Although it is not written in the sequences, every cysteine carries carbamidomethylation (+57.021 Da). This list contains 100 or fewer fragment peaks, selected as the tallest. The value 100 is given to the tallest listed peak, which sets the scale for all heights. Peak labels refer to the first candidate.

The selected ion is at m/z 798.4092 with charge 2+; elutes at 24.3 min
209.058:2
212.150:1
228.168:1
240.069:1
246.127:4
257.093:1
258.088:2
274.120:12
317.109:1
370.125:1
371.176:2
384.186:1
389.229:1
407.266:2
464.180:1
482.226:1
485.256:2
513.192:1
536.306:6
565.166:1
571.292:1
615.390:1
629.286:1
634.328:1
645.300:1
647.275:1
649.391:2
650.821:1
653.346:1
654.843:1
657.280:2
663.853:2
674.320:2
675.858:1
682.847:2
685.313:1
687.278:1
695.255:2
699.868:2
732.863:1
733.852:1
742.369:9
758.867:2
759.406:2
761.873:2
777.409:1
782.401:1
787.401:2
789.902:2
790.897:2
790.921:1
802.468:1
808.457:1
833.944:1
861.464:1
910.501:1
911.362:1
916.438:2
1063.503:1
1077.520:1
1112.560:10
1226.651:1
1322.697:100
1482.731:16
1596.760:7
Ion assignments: 1322.697 [y11], 1482.731 [y12], 274.120 [b2], 1112.560 [y9], 536.306 [y4], 246.127 [a2], 258.088 [internal-CP], 371.176 [b3], 789.902 [p-17(2+)], 407.266 [y3], 649.391 [y5], 571.292 [b5], 653.346 [y11-17(2+)], 732.863 [y12-18(2+)], 317.109 [internal-SDN], 910.501 [y7], 464.180 [internal-SDNF]
Hits: {"ICPLSDNFIEFIK": "confident, 99%"}
Modified residues: only the fixed ones; Chemical formula: C74H114N16O21S; Theoretical neutral mass: 1594.8065 Da; Mass error: -1.7 ppm; Matched intensity: 66%; Cleavages seen: 9 of 12; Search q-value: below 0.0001; Source protein: Golgi apparatus membrane protein TVP18 (TVP18, Q04767); Taxon: Saccharomyces cerevisiae; Order not fixed by the main ion series: N7-F8, F11-K13

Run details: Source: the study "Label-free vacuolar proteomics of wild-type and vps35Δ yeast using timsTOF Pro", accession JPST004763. Taxonomy: Saccharomyces cerevisiae. Proteins were cut into peptides with trypsin. Instrument = timsTOF Pro.